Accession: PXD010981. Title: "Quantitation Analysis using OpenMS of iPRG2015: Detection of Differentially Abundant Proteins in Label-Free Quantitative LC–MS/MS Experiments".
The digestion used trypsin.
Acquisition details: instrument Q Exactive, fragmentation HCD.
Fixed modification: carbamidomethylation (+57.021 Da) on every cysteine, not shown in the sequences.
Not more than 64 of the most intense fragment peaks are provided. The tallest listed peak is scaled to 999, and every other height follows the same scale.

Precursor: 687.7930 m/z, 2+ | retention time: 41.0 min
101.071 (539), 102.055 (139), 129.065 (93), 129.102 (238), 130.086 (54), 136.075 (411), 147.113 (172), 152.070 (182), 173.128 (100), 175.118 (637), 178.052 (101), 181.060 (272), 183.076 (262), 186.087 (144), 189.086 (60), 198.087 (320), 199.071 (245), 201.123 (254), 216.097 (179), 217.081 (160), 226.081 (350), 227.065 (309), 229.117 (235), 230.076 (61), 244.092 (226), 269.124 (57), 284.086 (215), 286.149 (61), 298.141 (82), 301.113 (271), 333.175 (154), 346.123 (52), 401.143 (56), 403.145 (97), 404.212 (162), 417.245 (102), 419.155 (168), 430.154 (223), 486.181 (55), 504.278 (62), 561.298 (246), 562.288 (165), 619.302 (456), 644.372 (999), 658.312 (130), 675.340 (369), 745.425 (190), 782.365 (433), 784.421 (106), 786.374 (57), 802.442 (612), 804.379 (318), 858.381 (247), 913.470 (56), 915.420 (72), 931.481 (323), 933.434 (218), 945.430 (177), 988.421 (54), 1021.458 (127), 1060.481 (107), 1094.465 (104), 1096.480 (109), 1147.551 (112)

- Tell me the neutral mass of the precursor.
  1373.571 Da, where the mass equals 2 times (m/z − 1.00728).

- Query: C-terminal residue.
  Lysine, K.

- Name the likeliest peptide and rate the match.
  (ac)-SANDYYGGTAGEK
Estimated confidence: 0.98

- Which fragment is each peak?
  * 147.113 = y1+
* 333.175 = y3+
* 404.212 = y4+
* 562.288 = y6+
* 619.302 = y7+
* 782.365 = y8+
* 945.430 = y9+
* 430.154 = b4+
* 129.102 = y1-H2O+
* 130.086 = y1-NH3+
* 183.076 = b2-H2O+
* 102.055 = a1+
* 198.087 = internal GGT-H2O
* 216.097 = internal GGT
* 301.113 = internal AND
* 136.075 = immonium Y